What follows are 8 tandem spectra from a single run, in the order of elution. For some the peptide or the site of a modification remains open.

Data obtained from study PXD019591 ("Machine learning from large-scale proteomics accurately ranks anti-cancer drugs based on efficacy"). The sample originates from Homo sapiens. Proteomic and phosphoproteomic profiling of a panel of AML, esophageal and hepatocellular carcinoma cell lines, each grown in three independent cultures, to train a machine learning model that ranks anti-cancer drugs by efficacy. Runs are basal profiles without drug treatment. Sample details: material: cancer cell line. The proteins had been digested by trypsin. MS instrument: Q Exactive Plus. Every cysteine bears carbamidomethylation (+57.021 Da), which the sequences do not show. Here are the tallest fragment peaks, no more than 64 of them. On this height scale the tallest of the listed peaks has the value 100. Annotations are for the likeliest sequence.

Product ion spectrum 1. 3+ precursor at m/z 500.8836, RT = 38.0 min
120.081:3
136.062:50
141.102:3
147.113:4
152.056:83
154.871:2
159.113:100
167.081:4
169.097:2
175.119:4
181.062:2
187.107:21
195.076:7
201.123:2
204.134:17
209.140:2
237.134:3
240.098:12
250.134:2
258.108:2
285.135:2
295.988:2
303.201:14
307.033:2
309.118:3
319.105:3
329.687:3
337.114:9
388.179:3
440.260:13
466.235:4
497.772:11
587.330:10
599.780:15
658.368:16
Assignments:
147.113  y1
204.134  y2
303.201  y3
440.260  y4
587.330  y5
658.368  y6
329.687  y6++
466.235  y9++
187.107  b2
169.097  b2-H2O
159.113  a2
209.140  int. HV-CO
237.134  int. HV
240.098  int. GEA-H2O
258.108  int. GEA
285.135  int. FH
120.081  Imm-F
Proposed sequence: SVES(+79.97)SSGEAFHVGK, 0.40; else SVESS(+79.97)SGEAFHVGK, 0.35; else S(+79.97)VESSSGEAFHVGK, 0.15
Same sequence; the site is what is uncertain.
Protein: Alpha-2-HS-glycoprotein (AHSG, P12763); Position in protein: 320-333

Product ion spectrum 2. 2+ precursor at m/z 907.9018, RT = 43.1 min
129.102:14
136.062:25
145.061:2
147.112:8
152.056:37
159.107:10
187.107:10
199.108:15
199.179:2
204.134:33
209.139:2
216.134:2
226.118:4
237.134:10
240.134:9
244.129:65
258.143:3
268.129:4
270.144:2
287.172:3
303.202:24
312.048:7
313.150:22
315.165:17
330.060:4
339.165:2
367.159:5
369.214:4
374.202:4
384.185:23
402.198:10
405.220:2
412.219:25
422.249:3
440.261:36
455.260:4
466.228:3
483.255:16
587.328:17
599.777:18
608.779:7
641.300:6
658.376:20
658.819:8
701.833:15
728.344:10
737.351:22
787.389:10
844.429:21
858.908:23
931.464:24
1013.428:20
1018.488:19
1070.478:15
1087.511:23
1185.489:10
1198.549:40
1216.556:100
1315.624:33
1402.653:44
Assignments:
147.112  y1
204.134  y2
303.202  y3
440.261  y4
587.328  y5
844.429  y8
931.464  y9
466.228  y9++
1018.488  y10
1185.489  y11
145.061  b2
244.129  b3
315.165  b4
402.198  b5
129.102  y1-H2O
187.107  y2-NH3
422.249  y4-H2O
1087.511  y11-H3PO4
1216.556  y12-H3PO4
608.779  y12-H3PO4++
1315.624  y13-H3PO4
1402.653  y14-H3PO4
701.833  y14-H3PO4++
737.351  y15-H3PO4++
226.118  b3-H2O
384.185  b5-H2O
483.255  b6-H2O
216.134  a3
287.172  a4
374.202  a5
858.908  precursor-H3PO4++
209.139  int. HV-CO
237.134  int. HV
240.134  int. VAS-H2O
258.143  int. VAS
Proposed sequence: SGVASVES(+79.97)SSGEAFHVGK, 0.95
Mass error: +0.4 ppm; Backbone bonds with an ion: 13 of 17; Protein: Alpha-2-HS-glycoprotein (AHSG, P12763); Position in protein: 316-333

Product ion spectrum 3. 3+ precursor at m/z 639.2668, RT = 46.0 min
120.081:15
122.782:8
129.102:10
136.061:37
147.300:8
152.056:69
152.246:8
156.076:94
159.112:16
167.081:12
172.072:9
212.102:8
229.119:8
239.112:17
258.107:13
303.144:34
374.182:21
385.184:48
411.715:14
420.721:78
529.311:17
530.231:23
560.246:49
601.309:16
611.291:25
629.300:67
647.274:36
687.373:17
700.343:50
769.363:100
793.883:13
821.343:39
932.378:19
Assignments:
156.076  y1
303.144  y2
374.182  y3
560.246  y5
647.274  y6
821.343  y8
239.112  b2
530.231  b5
629.300  b6
700.343  b7
932.378  y9-H2O
611.291  b6-H2O
769.363  b8-H3PO4
385.184  b8-H3PO4++
601.309  a6
229.119  int. VE
258.107  int. GEA
120.081  Imm-F
Proposed sequence: HTFSGVAS(+79.97)VESSSGEAFH, 0.98
Mass error: +0.0 ppm; Backbone bonds with an ion: 10 of 17; Protein: Alpha-2-HS-glycoprotein (AHSG, P12763); Position in protein: 313-330

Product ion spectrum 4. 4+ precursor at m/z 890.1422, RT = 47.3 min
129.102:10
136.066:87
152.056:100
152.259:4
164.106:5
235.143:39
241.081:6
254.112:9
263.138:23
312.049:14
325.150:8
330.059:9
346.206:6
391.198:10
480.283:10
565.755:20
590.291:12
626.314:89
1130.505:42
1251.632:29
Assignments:
480.283  y4
1251.632  y11
626.314  y11++
263.138  b2
391.198  b3
129.102  y1-H2O
235.143  a2
Proposed sequence: YVQEQDSGQSGS(+79.97)PSHNDPAKNPPGYLEDSFVK, 0.35; else YVQEQDSGQSGSPS(+79.97)HNDPAKNPPGYLEDSFVK, 0.10; else YVQEQDSGQS(+79.97)GSPSHNDPAKNPPGYLEDSFVK, 0.10; else YVQEQDS(+79.97)GQSGSPSHNDPAKNPPGYLEDSFVK, 0.05; else none of these, 0.40
Same sequence; the site is what is uncertain.

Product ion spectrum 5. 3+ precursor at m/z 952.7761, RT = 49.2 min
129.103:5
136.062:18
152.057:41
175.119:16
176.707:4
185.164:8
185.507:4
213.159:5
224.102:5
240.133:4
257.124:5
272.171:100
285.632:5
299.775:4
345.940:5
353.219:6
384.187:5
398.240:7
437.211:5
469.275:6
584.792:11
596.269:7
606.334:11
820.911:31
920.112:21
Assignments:
175.119  y1
272.171  y2
213.159  b2
398.240  b4
469.275  b5
606.334  b6
820.911  y15-H2O++
185.164  a2
920.112  precursor-H3PO4+++
257.124  int. NAA
Proposed sequence: VINAAHS(+79.97)FYN(+0.98)GTTTLPISDEDRTPR, 0.40; else VINAAHSFYNGTTTLPISDEDRT(+79.97)PR via the M+1 peak, 0.15; else none of these, 0.45

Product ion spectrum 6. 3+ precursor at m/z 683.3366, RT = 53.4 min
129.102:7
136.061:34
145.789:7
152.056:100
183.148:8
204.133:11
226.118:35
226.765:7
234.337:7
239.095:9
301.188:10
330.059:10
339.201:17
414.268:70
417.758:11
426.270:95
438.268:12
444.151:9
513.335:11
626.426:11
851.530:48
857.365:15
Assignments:
204.133  y2
414.268  y4
513.335  y5
626.426  y6
851.530  y8
426.270  y8++
301.188  b3
129.102  y1-H2O
417.758  y8-NH3++
857.365  b8-H3PO4
226.118  int. PQ
339.201  int. IPQ
438.268  int. PQLV
Proposed sequence: KATNES(+79.97)EDEIPQLVPIGK, 0.70; else KAT(+79.97)NESEDEIPQLVPIGK, 0.20
Same sequence; the site is what is uncertain.
Protein: Ribosomal L1 domain-containing protein 1 (RSL1D1, O76021); Position in protein: 356-373

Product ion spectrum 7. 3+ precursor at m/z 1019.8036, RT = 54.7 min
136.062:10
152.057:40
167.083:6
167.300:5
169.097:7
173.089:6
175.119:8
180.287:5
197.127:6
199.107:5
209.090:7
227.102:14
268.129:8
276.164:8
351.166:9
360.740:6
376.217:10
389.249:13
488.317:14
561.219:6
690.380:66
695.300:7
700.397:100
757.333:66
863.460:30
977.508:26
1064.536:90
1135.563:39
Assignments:
175.119  y1
276.164  y2
389.249  y3
488.317  y4
700.397  y6
863.460  y7
977.508  y8
1064.536  y9
1135.563  y10
197.127  b2-H3PO4
690.380  b7-H3PO4
169.097  int. PA
199.107  int. PE-CO
209.090  int. PE-H2O
227.102  int. PE
Proposed sequence: IT(+79.97)PEPAVSNTEEPSTTSTASNYPDVLTR, 0.60; else ITPEPAVSNTEEPSTT(+79.97)STASNYPDVLTR, 0.05; else ITPEPAVSNTEEPSTTS(+79.97)TASNYPDVLTR, 0.05; else none of these, 0.30
Same sequence; the site is what is uncertain.

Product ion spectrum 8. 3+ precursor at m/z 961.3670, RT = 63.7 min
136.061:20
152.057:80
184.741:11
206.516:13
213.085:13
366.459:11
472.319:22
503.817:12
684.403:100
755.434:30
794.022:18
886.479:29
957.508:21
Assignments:
472.319  y4
684.403  y6
755.434  y7
886.479  y8
957.508  y9
213.085  int. PD
Proposed sequence: S(+79.97)MMGDDEDACSDTEATEAMAPDILAR, 0.20; else SMMGDDEDACS(+79.97)DTEATEAMAPDILAR, 0.15; else SMMGDDEDACSDTEAT(+79.97)EAMAPDILAR, 0.10; else SMMGDDEDACSDT(+79.97)EATEAMAPDILAR, 0.10; else none of these, 0.45
Same sequence; the site is what is uncertain.